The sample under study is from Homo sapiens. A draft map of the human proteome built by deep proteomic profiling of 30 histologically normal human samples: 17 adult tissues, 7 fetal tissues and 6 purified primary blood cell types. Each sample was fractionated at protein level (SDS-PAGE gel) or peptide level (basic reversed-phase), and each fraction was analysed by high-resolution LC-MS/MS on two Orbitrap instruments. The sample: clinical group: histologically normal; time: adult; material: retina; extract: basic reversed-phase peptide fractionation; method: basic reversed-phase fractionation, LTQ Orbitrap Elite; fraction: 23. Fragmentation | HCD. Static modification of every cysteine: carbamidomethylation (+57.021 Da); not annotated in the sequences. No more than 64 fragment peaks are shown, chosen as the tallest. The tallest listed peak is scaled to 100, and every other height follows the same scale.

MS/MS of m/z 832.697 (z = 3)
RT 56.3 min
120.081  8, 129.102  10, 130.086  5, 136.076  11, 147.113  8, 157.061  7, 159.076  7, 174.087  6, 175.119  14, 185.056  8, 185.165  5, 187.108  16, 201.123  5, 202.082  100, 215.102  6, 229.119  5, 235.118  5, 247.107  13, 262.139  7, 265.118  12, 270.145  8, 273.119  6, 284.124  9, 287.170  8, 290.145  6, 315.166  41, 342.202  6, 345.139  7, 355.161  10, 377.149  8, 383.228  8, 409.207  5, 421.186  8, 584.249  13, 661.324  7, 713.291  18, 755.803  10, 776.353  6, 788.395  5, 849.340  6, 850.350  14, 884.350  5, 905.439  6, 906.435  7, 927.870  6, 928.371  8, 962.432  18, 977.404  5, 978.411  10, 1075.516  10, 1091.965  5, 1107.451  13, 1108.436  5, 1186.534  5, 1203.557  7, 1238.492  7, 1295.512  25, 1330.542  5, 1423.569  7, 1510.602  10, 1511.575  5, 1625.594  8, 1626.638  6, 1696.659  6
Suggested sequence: SNIIDVSAADSQGMEQHEYMDR
Assignment confidence: almost certain
Modified residues: none
Annotation: y1 = 175.12; y2 = 290.15; y3 = 421.19; y4 = 584.25; y5 = 713.29; y6 = 850.35; y7 = 978.41; y8 = 1107.45; y9 = 1238.49; y10 = 1295.51; y11 = 1423.57; y12 = 1510.60; y12^2 = 755.80; y14 = 1696.66; y15^2 = 884.35; y16^2 = 927.87; y17^2 = 977.40; b2 = 202.08; b3 = 315.17; y2-NH3 = 273.12; b2-NH3 = 185.06; a2 = 174.09; a3 = 287.17; SA internal = 159.08; VS internal = 187.11; ID-CO internal = 201.12; DV internal = 215.10; ID internal = 229.12; IID internal = 342.20; SAAD internal = 345.14; imm Y = 136.08; y16^2 M+1 = 928.37